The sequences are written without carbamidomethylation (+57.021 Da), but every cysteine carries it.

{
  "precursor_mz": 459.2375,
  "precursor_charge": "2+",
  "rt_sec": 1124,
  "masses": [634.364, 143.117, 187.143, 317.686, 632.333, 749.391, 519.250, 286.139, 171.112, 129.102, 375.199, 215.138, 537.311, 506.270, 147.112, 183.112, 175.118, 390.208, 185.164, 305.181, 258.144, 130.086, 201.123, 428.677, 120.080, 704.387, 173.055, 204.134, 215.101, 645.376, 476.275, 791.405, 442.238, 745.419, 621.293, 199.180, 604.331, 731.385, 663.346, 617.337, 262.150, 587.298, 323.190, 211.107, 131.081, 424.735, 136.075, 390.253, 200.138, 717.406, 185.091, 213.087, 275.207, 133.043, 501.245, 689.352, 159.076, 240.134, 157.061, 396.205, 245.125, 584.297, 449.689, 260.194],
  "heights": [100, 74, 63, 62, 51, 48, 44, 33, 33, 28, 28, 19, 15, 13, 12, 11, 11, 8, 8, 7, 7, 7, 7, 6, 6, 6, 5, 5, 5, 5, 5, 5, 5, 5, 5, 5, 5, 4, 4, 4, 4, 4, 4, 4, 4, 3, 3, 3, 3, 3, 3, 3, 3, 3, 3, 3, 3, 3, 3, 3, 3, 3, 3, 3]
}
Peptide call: DGLIEQSR
Probability: 99%
Not ruled out: none
PTMs: none
Elemental formula: C37H64N12O15
Monoisotopic mass: 916.4614 Da
Error: -1.0 ppm
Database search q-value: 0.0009
From protein: Probable 4-aminobutyrate aminotransferase, mitochondrial (gta-1, Q21217)
Residues: 386-393
Protein's organism: Caenorhabditis elegans
Measured neutral mass: 916.460 Da
Fragment matches: 173.055 [b2]; 175.118 [y1]; 245.125 [y2-NH3]; 258.144 [a3]; 262.150 [y2]; 286.139 [b3]; 390.208 [y3]; 519.250 [y4]; 632.333 [y5]; 745.419 [y6]

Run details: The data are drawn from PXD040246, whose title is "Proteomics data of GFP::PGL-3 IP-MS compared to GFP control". The analysed material came from Caenorhabditis elegans. Recorded for this sample: material: embryos; treatment: heat stress (26 °C); extract: GFP-Trap immunoprecipitation. Proteolysis: trypsin. The instrument was Orbitrap Exploris 480, and the fragmentation method was HCD.